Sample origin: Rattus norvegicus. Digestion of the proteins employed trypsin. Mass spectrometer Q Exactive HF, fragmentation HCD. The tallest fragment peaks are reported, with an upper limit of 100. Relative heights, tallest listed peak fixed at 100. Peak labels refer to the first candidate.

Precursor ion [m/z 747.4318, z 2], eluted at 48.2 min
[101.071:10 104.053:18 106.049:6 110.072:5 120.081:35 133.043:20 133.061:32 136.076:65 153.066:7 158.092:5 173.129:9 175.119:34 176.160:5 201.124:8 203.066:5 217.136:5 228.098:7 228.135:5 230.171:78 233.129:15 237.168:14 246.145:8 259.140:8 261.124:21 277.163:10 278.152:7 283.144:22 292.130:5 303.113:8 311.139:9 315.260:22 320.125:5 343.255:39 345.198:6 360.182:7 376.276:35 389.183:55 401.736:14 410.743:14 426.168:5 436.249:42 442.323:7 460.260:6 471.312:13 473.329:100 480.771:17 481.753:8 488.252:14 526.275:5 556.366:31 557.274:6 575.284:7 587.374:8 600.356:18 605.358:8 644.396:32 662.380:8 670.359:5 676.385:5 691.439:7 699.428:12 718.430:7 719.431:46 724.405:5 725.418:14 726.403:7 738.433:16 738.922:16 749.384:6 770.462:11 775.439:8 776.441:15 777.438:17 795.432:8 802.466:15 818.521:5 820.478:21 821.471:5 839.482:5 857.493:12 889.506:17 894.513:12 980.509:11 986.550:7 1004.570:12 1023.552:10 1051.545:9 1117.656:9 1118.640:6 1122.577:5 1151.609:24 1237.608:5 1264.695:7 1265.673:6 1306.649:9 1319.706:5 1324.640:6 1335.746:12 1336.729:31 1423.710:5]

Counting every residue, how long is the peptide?
Residues: 11.

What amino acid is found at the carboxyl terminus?
Arginine, i.e. R.

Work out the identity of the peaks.
101.071	Imm-Q
120.081	Imm-F
158.092	y1-17
175.119	y1
230.171	tag ion
259.140	y2-17
315.260	a1
343.255	b1
360.182	y3-17
471.312	b2
600.356	b3
699.428	b4
724.405	y6
738.433	prec-18^2
738.922	prec-17^2
770.462	b5
777.438	y7-18
795.432	y7
839.482	b6-18
857.493	b6
894.513	y8
986.550	b7-18
1004.570	b7
1023.552	y9
1117.656	b8
1151.609	y10

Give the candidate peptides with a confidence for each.
[TMT6plex]-LQEVASFITTR
Certainty: 0.99

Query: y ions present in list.
y1, y6, y7, y8, y9 and y10.